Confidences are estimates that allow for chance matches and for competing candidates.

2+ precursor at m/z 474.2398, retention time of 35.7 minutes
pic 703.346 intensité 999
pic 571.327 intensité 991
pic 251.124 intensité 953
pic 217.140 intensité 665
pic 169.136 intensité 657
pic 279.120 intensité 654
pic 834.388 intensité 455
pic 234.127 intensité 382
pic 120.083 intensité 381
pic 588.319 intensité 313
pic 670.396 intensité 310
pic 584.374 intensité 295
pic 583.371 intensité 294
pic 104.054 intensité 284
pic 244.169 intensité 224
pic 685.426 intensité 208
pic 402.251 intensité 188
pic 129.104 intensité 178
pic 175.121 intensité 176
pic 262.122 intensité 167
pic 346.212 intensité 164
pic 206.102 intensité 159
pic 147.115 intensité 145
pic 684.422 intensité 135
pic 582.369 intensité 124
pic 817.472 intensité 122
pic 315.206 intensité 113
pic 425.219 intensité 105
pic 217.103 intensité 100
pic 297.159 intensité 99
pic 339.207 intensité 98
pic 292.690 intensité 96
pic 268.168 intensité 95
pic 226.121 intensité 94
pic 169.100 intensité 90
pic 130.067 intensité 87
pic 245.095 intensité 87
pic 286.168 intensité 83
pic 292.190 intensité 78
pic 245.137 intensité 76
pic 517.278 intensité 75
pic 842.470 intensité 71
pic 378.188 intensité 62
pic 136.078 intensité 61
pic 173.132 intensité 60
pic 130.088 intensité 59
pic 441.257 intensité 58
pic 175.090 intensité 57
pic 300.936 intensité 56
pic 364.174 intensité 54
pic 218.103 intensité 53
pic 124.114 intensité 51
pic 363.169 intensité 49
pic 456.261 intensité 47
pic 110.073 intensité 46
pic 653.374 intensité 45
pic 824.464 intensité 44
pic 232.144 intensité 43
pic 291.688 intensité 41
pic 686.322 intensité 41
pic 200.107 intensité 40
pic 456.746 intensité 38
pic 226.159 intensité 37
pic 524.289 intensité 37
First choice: IMDADNLR
Certainty: 99%
Mods: none | Molecular formula: C38H66N12O14S | Calculated monoisotopic mass: 946.4542 Da | Share of listed intensity explained: 27% | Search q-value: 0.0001 | Source protein: HAD-IC family P-type ATPase (KII88_06165, A0AB35FZG1) | Residues: 167-174 | Precursor neutral mass: 946.465 Da | Residues the ladder does not order: N6-L7
Peak annotations:
104.05: imm. M
175.12: y1
217.14: a2
245.14: b2
402.25: y3
517.28: y4
588.32: y5
686.32: y6-NH3
703.35: y6
834.39: y7
Apparently also in the isolation window: MFVPQAQK [z=2] - y1 147.12, b2 279.12, y3 346.21, b3 378.19, y5 571.33, y6 670.40, y7 817.47

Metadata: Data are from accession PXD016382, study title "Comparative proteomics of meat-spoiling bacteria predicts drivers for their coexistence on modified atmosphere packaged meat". Sample details: material: bacterial cells; medium: meat simulation medium; time: exponential growth phase. The digesting enzyme was trypsin. Data were collected with HCD fragmentation on Q Exactive HF-X.